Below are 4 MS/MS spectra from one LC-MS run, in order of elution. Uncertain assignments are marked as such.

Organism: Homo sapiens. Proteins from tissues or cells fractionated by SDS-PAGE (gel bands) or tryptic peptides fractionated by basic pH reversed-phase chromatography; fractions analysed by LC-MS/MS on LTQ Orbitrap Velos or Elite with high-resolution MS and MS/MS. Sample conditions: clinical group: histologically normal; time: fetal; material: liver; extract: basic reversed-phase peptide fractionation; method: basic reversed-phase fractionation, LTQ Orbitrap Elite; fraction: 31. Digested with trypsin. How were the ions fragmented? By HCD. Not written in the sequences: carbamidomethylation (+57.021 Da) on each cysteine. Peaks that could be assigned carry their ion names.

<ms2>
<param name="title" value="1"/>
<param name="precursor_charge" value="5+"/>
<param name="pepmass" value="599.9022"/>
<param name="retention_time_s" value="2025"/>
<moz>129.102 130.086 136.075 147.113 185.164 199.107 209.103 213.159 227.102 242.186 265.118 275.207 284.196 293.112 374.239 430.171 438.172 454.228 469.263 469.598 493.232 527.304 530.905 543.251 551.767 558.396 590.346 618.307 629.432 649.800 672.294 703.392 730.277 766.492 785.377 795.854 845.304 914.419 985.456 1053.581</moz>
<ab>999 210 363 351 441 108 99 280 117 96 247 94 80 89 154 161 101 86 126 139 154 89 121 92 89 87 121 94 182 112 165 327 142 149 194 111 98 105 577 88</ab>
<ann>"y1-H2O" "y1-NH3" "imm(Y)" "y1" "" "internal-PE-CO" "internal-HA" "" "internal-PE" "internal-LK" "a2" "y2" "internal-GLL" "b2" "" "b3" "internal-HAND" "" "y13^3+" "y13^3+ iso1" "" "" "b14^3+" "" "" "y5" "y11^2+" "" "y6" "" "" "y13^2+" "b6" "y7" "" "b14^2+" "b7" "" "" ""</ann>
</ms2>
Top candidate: YEHANDDKSSLKSDPEGENIHAGLLKK
Estimated confidence: very likely
Runners-up: none found

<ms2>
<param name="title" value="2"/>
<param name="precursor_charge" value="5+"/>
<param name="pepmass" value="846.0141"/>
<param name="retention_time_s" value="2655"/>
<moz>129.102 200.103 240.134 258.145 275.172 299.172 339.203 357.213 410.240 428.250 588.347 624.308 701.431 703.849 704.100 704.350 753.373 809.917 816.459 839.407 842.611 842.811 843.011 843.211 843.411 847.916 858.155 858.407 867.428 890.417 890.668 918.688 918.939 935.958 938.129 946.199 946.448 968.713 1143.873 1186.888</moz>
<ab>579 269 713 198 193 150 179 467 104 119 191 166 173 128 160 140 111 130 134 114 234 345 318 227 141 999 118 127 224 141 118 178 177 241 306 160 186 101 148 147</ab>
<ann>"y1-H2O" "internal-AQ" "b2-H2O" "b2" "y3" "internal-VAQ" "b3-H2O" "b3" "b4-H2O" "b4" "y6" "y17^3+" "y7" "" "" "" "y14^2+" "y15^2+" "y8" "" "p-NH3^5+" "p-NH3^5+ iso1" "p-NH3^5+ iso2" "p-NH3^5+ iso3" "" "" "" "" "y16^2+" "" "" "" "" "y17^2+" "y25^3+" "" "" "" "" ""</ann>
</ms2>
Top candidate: EKVAQLEAQCQEPCKDTVQIHDITGKDCQDIANKGAK
Estimated confidence: very likely
Runners-up: none found

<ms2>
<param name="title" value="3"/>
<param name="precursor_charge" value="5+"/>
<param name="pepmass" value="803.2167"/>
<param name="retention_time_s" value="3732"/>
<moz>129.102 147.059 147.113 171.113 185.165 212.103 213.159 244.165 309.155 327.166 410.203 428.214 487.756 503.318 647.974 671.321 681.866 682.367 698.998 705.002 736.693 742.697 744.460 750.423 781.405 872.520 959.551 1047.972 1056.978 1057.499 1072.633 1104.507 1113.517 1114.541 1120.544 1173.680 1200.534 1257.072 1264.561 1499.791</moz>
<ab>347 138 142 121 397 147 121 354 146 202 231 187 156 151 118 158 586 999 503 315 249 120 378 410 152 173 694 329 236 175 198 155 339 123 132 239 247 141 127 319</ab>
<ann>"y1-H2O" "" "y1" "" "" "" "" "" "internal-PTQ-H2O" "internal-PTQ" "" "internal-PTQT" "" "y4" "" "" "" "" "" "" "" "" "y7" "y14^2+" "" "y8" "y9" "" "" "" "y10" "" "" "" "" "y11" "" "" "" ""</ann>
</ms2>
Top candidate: (+43.01)-VISHAISEHVEDAGVHSGDATLMLPTQTISQGAIEKVK
Estimated confidence: toss-up
Runners-up: none found

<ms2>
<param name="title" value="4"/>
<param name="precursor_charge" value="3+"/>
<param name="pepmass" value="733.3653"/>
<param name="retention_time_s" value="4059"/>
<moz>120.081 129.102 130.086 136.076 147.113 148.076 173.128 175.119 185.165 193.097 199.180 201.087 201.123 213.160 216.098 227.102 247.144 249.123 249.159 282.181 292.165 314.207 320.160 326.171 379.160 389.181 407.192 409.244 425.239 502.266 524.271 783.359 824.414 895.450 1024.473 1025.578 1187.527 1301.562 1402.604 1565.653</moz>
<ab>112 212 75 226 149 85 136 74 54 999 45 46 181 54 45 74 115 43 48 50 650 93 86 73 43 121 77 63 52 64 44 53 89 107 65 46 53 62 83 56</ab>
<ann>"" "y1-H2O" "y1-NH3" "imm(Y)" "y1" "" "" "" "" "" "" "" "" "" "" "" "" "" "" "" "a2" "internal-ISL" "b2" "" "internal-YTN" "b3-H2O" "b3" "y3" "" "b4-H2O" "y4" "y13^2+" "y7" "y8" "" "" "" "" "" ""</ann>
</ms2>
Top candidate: (+43.01)-YISLIYTNYEAGKDDYVK
Estimated confidence: very likely
Runners-up: none found